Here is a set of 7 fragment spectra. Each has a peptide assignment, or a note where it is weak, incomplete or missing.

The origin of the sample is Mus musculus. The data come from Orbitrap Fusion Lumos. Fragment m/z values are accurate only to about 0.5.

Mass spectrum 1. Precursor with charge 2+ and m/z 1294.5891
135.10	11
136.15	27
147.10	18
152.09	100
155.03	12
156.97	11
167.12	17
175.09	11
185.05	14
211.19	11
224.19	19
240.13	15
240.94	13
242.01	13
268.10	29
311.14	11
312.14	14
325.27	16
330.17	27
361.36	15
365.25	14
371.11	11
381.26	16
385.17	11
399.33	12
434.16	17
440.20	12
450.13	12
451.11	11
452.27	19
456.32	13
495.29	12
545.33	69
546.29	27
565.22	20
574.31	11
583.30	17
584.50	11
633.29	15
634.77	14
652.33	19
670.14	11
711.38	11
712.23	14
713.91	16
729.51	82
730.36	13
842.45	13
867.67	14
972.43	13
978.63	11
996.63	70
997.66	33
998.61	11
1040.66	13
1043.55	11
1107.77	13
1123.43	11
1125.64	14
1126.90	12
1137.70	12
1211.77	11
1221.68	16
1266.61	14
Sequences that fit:
1. S[Phospho]PGSGSQSSGWHEVEPGLPSPSTLK, probability 35%
2. SPGSGSQSS[Phospho]GWHEVEPGLPSPSTLK, probability 25%
3. SPGSGSQS[Phospho]SGWHEVEPGLPSPSTLK, probability 15%
4. SPGS[Phospho]GSQSSGWHEVEPGLPSPSTLK, probability 15%
Matched peaks (best match):
y7	729.51
y10	996.63
y5	545.33
y10 iso1	997.66
y5 iso1	546.29
b3-H3PO4	224.19
y1	147.10
b7-H3PO4	583.30
b2-H3PO4	167.12
a4	381.26
y3	361.36
y16 2+	867.67
y11	1125.64
b13-H3PO4	1266.61
y8	842.45
y7 iso1	730.36
b8-H3PO4	670.14
b4-H3PO4	311.14
y7-H2O	711.38
y10-H2O	978.63

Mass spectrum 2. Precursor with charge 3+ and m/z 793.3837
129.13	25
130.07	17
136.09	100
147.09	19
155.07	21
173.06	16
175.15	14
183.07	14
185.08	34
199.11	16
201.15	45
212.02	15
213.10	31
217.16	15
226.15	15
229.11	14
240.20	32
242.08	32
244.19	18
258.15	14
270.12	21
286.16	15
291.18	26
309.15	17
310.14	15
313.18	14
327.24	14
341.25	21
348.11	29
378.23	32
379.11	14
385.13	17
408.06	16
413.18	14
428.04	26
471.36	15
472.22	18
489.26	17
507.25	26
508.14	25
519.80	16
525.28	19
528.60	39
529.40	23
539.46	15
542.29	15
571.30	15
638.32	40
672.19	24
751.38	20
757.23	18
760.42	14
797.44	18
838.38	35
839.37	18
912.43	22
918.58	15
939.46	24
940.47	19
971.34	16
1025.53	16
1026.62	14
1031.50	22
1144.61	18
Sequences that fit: unidentified

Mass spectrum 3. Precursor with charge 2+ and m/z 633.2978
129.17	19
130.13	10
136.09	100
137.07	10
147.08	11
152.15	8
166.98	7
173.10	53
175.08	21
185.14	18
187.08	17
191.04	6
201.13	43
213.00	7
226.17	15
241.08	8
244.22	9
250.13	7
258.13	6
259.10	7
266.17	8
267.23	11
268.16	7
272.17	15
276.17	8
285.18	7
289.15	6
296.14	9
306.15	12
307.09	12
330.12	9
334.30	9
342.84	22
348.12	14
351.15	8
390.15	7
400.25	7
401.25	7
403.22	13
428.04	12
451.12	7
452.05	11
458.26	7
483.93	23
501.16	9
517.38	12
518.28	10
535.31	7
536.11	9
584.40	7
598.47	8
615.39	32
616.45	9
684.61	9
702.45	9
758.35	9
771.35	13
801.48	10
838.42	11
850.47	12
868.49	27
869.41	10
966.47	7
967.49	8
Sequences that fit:
1. SIVPS[Phospho]SPQSQR, probability 75%
2. SIVPSS[Phospho]PQSQR, probability 25%
Matched peaks (best match):
a2	173.10
b2	201.13
y5	615.39
y8-H3PO4	868.49
y8 2+	483.93
y1	175.08
a3	272.17
y7-H3PO4	771.35
y6	702.45
y5 iso1	616.45
y4-NH3	501.16
y9-H3PO4	967.49
y2-H2O	285.18
y8	966.47
y3	390.15

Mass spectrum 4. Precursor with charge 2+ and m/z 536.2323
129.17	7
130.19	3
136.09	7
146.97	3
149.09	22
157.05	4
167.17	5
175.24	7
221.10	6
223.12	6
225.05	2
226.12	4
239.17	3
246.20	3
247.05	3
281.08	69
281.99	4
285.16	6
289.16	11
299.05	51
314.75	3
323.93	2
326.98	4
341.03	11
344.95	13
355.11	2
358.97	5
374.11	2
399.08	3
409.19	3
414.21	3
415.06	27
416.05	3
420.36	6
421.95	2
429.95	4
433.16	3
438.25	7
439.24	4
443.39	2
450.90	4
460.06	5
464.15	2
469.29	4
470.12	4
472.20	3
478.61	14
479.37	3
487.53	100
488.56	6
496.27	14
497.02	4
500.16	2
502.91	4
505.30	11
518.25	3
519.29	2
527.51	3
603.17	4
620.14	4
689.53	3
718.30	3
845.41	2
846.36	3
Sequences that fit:
1. RKS[Phospho]DSENR, probability 90%
Matched peaks:
prec-H3PO4 2+	487.53
y4	505.30
y2	289.16
y1	175.24
a1	129.17
b2	285.16
b4-H3PO4	469.29

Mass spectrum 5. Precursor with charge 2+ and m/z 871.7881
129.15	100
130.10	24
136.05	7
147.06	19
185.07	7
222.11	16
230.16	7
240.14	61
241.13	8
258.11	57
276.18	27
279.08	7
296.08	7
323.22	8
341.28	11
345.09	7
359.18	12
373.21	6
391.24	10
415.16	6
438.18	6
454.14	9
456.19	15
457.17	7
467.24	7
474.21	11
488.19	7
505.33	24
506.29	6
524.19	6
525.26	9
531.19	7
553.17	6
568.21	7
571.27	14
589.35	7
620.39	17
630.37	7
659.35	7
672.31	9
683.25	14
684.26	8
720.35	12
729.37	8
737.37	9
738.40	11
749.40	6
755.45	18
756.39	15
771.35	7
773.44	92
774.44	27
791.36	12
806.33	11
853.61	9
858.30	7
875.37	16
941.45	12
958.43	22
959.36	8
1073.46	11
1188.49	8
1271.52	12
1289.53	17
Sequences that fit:
1. EKTDDT[Phospho]S[Phospho]GEDNDEK, probability 99%
Matched peaks:
y1-H2O	129.15
b2-H2O	240.14
b2	258.11
y2	276.18
y4	505.33
y1	147.06
y5	620.39
y8-H3PO4	875.37
b4-H2O	456.19
b5-H2O	571.27
b3	359.18
y7	806.33
b3-H2O	341.28
b4	474.21
y3	391.24
b6-H3PO4	672.31
b5	589.35
y4-NH3	488.19
a2	230.16
y3-H2O	373.21
y8-H3PO4 2+	438.18
y4 iso1	506.29
y6	749.40

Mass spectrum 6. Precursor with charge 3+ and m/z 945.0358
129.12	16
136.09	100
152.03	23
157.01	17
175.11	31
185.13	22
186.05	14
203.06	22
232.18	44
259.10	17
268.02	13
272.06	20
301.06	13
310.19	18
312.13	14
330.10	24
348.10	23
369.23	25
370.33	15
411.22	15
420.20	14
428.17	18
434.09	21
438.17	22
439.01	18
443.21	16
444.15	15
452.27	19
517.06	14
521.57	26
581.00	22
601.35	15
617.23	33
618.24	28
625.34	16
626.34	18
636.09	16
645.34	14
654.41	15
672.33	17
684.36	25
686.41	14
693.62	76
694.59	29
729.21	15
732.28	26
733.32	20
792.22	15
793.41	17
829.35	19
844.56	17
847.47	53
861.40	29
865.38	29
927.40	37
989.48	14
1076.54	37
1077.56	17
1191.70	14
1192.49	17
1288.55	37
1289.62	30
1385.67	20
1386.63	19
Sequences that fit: unidentified

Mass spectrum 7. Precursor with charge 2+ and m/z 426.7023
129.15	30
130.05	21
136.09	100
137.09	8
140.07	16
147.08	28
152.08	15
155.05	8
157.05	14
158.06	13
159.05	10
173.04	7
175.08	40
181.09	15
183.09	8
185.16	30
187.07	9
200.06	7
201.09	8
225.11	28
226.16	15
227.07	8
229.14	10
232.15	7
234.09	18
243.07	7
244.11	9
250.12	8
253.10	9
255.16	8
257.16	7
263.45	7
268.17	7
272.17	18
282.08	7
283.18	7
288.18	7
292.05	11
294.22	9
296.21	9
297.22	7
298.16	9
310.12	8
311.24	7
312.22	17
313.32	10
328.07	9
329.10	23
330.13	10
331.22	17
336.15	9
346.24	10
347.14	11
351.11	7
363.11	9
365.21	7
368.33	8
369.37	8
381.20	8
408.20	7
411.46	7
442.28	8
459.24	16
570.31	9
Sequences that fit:
1. LAS[Phospho]TAGPR, probability 65%
2. LAST[Phospho]AGPR, probability 30%
Matched peaks (best match):
y1	175.08
b2	185.16
y3	329.10
y2	272.17
a2 or y1-H2O	157.05
y6-H3PO4	570.31
y2-NH3	255.16